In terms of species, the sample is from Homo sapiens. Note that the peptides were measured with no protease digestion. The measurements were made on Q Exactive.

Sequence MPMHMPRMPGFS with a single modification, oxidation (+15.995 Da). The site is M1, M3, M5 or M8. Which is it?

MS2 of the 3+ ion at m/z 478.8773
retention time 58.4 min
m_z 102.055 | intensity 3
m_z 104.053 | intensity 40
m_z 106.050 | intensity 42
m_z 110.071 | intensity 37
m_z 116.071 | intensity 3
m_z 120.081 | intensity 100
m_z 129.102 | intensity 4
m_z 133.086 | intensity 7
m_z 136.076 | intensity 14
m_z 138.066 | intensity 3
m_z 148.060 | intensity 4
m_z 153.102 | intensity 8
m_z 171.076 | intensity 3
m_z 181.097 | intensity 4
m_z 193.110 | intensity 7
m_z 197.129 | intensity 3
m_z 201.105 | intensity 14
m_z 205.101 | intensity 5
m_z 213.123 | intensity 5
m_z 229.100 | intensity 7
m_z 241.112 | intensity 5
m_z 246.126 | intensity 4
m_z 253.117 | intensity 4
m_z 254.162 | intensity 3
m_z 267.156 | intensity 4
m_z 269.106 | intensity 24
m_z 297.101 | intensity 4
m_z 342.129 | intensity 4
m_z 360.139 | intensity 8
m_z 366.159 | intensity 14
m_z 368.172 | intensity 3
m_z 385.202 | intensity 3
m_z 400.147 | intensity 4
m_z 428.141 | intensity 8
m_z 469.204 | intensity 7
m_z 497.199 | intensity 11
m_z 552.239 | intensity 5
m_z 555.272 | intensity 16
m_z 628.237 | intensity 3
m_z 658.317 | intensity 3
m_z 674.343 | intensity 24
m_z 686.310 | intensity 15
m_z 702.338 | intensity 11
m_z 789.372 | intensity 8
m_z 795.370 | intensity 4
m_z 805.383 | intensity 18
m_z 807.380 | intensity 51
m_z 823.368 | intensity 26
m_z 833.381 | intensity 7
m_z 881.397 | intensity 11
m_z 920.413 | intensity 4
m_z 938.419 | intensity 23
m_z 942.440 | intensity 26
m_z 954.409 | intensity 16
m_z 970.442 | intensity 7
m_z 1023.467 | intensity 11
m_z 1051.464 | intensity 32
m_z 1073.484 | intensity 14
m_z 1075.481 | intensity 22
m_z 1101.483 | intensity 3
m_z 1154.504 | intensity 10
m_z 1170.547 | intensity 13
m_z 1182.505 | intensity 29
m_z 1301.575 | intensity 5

site: M8 | peptide: MPMHMPRM(ox)PGFS. The ions b5 at 628.237, y7 at 807.380 and b7 at 881.397 fit M8 and not M5. y7 at 807.380, y8 at 938.419 and y9 at 1075.481: consistent with M8, not with M3. The observation of y7 at 807.380, y8 at 938.419 and y9 at 1075.481 is consistent with M8 and inconsistent with M1.

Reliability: firm
Marked peaks:
- M immonium, 104.05
- y1, 106.05
- H immonium, 110.07
- F immonium, 120.08
- a2, 201.11
- b2, 229.10
- int MH-CO, 241.11
- y2, 253.12
- int PR, 254.16
- int MH, 269.11
- b3-H2O, 342.13
- b3, 360.14
- int PMH, 366.16
- int MPR, 385.20
- int MHM, 400.15
- a4, 469.20
- b4, 497.20
- int PRM(ox)PG, 555.27
- b5, 628.24
- int PRM(ox)PGF, 702.34
- y7-H2O, 789.37
- y7, 807.38
- b7, 881.40
- y8-H2O, 920.41
- y8, 938.42
- y9, 1075.48
- a10, 1154.50
- b10, 1182.51